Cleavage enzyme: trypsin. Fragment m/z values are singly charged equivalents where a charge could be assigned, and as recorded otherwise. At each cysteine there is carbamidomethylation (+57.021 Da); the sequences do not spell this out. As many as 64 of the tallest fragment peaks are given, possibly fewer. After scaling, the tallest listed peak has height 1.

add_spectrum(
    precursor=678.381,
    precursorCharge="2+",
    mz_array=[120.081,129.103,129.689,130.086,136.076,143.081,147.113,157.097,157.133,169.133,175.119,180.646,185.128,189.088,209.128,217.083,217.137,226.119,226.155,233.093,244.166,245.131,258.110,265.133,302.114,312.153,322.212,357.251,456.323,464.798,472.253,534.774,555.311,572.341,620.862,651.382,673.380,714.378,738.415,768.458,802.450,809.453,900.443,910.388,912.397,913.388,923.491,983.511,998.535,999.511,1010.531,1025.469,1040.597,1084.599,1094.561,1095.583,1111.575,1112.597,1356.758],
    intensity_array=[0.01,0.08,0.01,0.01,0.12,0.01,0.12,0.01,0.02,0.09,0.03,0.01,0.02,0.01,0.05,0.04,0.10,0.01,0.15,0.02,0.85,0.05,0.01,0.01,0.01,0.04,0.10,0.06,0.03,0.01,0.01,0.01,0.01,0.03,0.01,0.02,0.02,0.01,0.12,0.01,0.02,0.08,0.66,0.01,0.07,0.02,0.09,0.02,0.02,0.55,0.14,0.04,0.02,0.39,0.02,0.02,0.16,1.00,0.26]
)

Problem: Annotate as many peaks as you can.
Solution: y1 +K (147.113), y2 +P (244.166), y3 +L (357.251), y4 +V (456.323), y11++ (620.862), b2 +DT (217.083), b4 +VR (472.253), b6 +LE (714.378), b8 +AD (900.443), b9 +V (999.511), b10 +L (1112.597), y1-H2O (129.103), y1-NH3 (130.086), y2-H2O (226.155), a2 (189.088), a10 (1084.599)

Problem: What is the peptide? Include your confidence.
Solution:
1. DTVRLEADVLPK [very strong, 99%]

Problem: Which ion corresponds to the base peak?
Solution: m/z 1112.597: b10, the first 10 residues (DTVRLEADVL), charge 1+.